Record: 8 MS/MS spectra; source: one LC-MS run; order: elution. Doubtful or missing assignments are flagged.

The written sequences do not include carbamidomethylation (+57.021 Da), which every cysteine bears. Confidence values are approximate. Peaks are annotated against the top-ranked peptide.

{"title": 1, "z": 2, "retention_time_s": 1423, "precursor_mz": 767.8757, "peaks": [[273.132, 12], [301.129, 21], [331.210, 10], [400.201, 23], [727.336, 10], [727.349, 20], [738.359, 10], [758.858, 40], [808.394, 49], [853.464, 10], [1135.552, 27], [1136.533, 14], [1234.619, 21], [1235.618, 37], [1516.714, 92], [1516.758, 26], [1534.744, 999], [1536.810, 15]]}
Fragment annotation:
y3 +GVR: 331.210
y7: 808.394
y10 +NNV: 1135.552
y11 +V: 1234.619
b2 +HY: 301.129
b3 +V: 400.201
b6 +NNV: 727.349
a2: 273.132
precursor-H2O++: 758.858
precursor: 1534.744
Match: HYVNNVAYQN[+0.9840]GVR [0.70]; or HYVNNVAYQ[+0.9840]NGVR [0.15]; or another sequence or form [0.15]
Positional isomers that this scan does not fully resolve.

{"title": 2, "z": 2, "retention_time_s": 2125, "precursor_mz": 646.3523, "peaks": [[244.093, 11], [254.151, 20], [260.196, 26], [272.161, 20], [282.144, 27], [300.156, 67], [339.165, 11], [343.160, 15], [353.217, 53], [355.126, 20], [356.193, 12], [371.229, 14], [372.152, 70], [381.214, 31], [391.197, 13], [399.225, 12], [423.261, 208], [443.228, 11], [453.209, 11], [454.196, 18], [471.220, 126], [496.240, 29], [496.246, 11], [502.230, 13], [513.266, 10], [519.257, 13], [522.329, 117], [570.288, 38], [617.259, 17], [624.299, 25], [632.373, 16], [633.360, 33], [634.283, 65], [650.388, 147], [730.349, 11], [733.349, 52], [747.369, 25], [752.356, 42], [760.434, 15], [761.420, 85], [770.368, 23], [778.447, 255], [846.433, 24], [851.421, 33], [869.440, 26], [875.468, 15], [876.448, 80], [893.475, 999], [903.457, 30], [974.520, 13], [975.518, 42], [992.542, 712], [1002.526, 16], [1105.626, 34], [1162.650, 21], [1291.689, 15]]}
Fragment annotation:
y2 +LK: 260.196
y3 +Y: 423.261
y4 +V: 522.329
y5 +Q: 650.388
y6 +Q: 778.447
y7 +N[+0.9840]: 893.475
y8 +V: 992.542
y9 +I: 1105.626
y10 +G: 1162.650
b3 +EGI: 300.156
b4 +V: 399.225
b7 +N[+0.9840]QQ: 770.368
b8 +V: 869.440
y5-NH3: 633.360
y6-NH3: 761.420
y7-NH3: 876.448
y8-NH3: 975.518
b3-H2O: 282.144
b4-H2O: 381.214
b5-H2O: 496.240
b6-H2O: 624.299
b7-H2O: 752.356
b8-H2O: 851.421
a3: 272.161
a4: 371.229
precursor: 1291.689
int. N[+0.9840]Q: 244.093
int. VN[+0.9840]Q: 343.160
int. QQV: 356.193
int. N[+0.9840]QQ: 372.152
int. QVY: 391.197
int. VN[+0.9840]QQ: 471.220
int. QQVY: 519.257
Match: EGIVN[+0.9840]QQVYLK [0.98]
Modified residues: deamidation on N5; Theoretical neutral mass: 1290.6820 Da; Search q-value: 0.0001; Organism: Chryseobacterium nematophagum

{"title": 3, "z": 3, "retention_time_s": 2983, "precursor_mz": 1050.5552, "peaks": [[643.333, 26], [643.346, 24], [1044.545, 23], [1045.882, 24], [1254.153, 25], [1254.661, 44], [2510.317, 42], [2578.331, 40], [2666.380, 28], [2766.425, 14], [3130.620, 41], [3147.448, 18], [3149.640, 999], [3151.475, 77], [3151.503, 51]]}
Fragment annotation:
y24++: 1254.153
y25 +A: 2578.331
y27 +TS: 2766.425
b7: 643.346
precursor-H2O+++: 1044.545
precursor: 3149.640
y24++ 13C: 1254.661
Match: VGINTSAPDATLDIVANTADN[+0.9840]TKPDGLLVPR [0.25]; or VGINTSAPDATLDIVAN[+0.9840]TADNTKPDGLLVPR [0.25]; or another sequence or form [0.50]
Positional isomers that this scan does not fully resolve.

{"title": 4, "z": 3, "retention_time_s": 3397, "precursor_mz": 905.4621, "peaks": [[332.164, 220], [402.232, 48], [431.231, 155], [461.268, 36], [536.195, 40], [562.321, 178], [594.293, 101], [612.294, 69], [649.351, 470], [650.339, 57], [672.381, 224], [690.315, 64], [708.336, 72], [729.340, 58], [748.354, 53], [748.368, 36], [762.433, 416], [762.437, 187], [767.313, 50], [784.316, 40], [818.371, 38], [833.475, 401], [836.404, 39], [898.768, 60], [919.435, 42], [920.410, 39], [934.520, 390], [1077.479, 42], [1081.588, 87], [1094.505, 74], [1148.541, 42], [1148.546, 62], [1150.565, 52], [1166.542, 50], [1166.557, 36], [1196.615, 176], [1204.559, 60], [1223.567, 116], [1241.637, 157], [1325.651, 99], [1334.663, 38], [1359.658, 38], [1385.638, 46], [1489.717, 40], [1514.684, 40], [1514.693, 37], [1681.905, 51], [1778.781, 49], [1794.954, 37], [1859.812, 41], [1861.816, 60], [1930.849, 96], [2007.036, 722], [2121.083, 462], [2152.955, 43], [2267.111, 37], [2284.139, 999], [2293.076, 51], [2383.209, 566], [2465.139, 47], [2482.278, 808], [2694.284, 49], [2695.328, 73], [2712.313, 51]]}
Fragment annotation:
y5: 672.381
y14: 1794.954
y16 +PD: 2007.036
y17 +N: 2121.083
y18 +Y: 2284.139
y19 +V: 2383.209
y20 +V: 2482.278
y20++: 1241.637
b3 +TMV: 332.164
b4 +V: 431.231
b5 +Y: 594.293
b6 +N: 708.336
b8 +PD: 920.410
y18-NH3: 2267.111
Match: TMVVYNPDITN[+0.9840]YIVRFDPNWKK [0.70]; or another sequence or form [0.30]

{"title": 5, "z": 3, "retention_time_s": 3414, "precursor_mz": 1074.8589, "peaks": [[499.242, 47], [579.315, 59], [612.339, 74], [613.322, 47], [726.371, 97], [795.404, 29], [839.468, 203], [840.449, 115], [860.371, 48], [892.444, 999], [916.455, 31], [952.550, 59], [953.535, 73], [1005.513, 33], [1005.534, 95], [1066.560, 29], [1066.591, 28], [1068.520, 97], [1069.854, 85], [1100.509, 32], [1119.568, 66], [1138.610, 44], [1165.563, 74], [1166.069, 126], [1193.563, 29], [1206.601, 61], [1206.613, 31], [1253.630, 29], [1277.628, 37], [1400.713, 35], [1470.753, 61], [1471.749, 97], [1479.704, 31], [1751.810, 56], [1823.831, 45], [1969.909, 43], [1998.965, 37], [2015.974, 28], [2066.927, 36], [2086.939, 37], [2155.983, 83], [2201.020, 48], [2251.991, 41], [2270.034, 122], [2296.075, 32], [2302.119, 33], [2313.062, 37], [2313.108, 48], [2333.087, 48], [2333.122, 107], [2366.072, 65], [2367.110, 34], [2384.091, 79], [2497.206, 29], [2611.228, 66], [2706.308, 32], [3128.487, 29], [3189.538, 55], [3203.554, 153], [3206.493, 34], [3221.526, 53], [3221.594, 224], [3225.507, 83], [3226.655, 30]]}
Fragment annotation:
y5: 579.315
y7 +SE: 795.404
y8 +P: 892.444
y9 +I: 1005.534
y10 +N: 1119.568
y11 +S: 1206.601
y12 +A: 1277.628
y14 +SD: 1479.704
y17 +GTN: 1751.810
y19 +FA: 1969.909
y21 +AD: 2155.983
y23 +LN[+0.9840]: 2384.091
y24 +I: 2497.206
y25 +N: 2611.228
b5: 612.339
b6 +N: 726.371
b7 +I: 839.468
b8 +L: 952.550
b10 +N[+0.9840]A: 1138.610
b11 +D: 1253.630
b12 +F: 1400.713
b13 +A: 1471.749
y20-H2O: 2066.927
y23-H2O: 2366.072
y26-H2O: 2706.308
b19-H2O: 1998.965
b20-NH3: 2086.939
b21-NH3: 2201.020
b22-H2O: 2313.108
Match: IEQQINILN[+0.9840]ADFAGTNSDASNIPSEFDAVK [0.60]; or IEQQIN[+0.9840]ILNADFAGTNSDASNIPSEFDAVK [0.05]; or IEQ[+0.9840]QINILNADFAGTNSDASNIPSEFDAVK [0.05]; or IEQQ[+0.9840]INILNADFAGTNSDASNIPSEFDAVK [0.05]; or another sequence or form [0.25]
Positional isomers that this scan does not fully resolve.

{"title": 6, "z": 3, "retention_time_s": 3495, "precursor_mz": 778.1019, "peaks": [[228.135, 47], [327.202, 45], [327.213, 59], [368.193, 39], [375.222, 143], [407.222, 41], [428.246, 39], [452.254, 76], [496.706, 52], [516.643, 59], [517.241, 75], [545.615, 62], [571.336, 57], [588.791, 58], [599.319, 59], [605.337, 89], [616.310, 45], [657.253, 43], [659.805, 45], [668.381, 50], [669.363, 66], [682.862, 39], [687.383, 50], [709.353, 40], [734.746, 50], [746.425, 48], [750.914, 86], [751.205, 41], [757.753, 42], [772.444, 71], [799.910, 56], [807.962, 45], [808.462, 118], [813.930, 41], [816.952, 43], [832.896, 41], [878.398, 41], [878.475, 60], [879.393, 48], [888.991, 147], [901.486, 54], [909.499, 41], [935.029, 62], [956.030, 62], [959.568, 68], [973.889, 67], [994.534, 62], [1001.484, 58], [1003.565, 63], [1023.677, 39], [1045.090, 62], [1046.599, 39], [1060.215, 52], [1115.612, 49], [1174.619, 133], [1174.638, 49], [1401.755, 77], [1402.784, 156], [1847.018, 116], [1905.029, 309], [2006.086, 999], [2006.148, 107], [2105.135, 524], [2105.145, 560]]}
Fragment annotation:
y3 +LN[+0.9840]K: 375.222
y11: 1174.638
y13 +NI: 1401.755
y14++ +V: 750.914
y16++ +YL: 888.991
y18 +GA: 1905.029
y19 +T: 2006.086
y19+++: 669.363
y20 +V: 2105.145
b2 +NL: 228.135
b3 +V: 327.202
b4 +T: 428.246
y19-H2O++: 994.534
Match: NLVTGAYLVNITDEAGKVVLN[+0.9840]K [0.85]; or another sequence or form [0.15]
Modified residues: deamidation on N21; Theoretical neutral mass: 2331.2686 Da; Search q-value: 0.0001; Organism: Chryseobacterium nematophagum

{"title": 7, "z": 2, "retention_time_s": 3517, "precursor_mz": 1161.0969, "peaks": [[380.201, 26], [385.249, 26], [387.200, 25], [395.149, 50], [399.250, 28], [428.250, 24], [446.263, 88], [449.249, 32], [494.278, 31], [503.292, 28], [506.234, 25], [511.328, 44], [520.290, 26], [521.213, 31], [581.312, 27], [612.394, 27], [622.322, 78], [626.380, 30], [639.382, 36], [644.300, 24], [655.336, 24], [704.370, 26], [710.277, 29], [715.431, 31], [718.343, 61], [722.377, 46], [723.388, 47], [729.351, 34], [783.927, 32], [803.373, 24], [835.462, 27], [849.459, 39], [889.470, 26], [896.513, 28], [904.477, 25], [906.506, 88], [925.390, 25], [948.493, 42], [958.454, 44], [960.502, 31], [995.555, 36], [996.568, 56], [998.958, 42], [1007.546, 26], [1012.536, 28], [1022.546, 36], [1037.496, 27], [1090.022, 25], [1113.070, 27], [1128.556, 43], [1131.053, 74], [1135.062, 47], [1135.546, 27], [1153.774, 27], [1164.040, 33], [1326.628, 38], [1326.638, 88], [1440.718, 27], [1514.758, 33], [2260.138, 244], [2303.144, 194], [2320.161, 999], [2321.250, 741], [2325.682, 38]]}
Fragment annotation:
y4: 446.263
y7 +QQF: 849.459
y11: 1326.628
b5: 511.328
b6 +Q: 639.382
b9 +Q[+0.9840]NI: 995.555
y4-H2O: 428.250
y6-NH3: 704.370
Match: VLNALQQ[+0.9840]NIANYEQQFGEIK [0.45]; or VLNALQQN[+0.9840]IANYEQQFGEIK [0.20]; or another sequence or form [0.35]
Positional isomers that this scan does not fully resolve.

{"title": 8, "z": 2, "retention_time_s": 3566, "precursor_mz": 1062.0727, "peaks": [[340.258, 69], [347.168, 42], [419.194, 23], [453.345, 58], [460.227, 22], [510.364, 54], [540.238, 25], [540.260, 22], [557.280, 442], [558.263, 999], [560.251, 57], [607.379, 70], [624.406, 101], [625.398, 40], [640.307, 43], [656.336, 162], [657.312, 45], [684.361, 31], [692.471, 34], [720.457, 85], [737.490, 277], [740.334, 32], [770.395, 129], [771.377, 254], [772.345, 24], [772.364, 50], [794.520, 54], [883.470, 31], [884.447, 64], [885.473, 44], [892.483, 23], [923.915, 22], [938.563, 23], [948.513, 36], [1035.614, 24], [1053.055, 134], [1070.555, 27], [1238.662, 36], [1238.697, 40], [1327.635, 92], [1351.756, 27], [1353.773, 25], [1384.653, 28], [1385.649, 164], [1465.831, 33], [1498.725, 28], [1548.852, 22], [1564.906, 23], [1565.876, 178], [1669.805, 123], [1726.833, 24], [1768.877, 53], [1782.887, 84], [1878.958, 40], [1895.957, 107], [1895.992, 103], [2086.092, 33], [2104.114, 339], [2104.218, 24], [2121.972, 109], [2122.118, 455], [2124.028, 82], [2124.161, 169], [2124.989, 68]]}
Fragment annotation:
y4: 460.227
y5 +P: 557.280
y6 +V: 656.336
y7 +N[+0.9840]: 771.377
y8 +I: 884.447
y9 +W: 1070.555
y13: 1385.649
y14 +L: 1498.725
y16 +GN: 1669.805
y17 +L: 1782.887
y18 +I: 1895.957
b3 +III: 340.258
b4 +L: 453.345
b5 +G: 510.364
b6 +N: 624.406
b7 +L: 737.490
b8 +G: 794.520
b10 +GS: 938.563
b12 +NW: 1238.697
b13 +I: 1351.756
b15 +N[+0.9840]V: 1565.876
y5-NH3: 540.260
y18-NH3: 1878.958
b6-NH3: 607.379
b7-NH3: 720.457
b15-NH3: 1548.852
precursor-NH3++: 1053.055
Match: IIILGNLGGSNWIN[+0.9840]VPNNGR as its M+1 isotope [0.80]; or IIILGNLGGSNWINVPNN[+0.9840]GR as its M+1 isotope [0.10]

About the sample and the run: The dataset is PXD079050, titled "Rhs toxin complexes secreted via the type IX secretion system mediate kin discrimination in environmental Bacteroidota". Material from Chryseobacterium nematophagum was analysed. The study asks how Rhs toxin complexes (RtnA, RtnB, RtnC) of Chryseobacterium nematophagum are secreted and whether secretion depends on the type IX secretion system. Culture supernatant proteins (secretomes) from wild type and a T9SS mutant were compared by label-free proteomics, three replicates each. Cleavage enzyme: trypsin. The mass spectrometer used for acquisition was timsTOF HT.